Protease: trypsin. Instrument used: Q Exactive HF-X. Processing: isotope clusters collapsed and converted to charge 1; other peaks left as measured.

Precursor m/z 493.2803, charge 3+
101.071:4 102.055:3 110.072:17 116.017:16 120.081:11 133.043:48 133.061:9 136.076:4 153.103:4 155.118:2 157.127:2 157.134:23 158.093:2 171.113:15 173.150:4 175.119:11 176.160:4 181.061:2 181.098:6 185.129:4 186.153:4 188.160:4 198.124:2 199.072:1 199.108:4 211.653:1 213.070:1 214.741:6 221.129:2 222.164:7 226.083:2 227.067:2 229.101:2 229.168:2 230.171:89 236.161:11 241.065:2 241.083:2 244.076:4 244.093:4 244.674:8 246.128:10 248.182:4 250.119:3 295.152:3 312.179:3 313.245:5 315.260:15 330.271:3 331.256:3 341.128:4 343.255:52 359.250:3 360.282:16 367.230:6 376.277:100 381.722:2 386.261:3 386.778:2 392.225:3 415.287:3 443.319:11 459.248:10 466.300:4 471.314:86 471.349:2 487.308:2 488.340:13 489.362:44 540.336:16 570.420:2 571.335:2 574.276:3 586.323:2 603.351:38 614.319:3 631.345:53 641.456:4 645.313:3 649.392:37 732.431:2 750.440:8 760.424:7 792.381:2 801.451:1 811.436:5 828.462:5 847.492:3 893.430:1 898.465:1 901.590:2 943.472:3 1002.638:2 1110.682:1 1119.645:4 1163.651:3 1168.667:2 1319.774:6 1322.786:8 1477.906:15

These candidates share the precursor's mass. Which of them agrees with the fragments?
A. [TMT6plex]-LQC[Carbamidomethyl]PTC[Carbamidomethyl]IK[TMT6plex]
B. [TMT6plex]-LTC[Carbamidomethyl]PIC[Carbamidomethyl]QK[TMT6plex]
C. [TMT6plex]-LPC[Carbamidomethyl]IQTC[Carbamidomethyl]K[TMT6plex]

Which one? A, [TMT6plex]-LQC[Carbamidomethyl]PTC[Carbamidomethyl]IK[TMT6plex]. Count the b and y ions that match: 8 for A, 2 for B and 2 for C.

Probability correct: 99%
Assigned peaks:
imm Q: 101.07
imm C(cam): 133.04
int(PT-CO): 171.11
int(PT-H2O): 181.10
int(PT): 199.11
whole tag: 230.17
a1: 315.26
b1: 343.26
y1-NH3: 359.25
y1: 376.28
a2: 443.32
b2: 471.31
y2-H2O: 471.35
y2: 489.36
a3: 603.35
b3-NH3: 614.32
b3: 631.35
y3: 649.39
y4-H2O: 732.43
y4: 750.44
b5-H2O: 811.44
y5: 847.49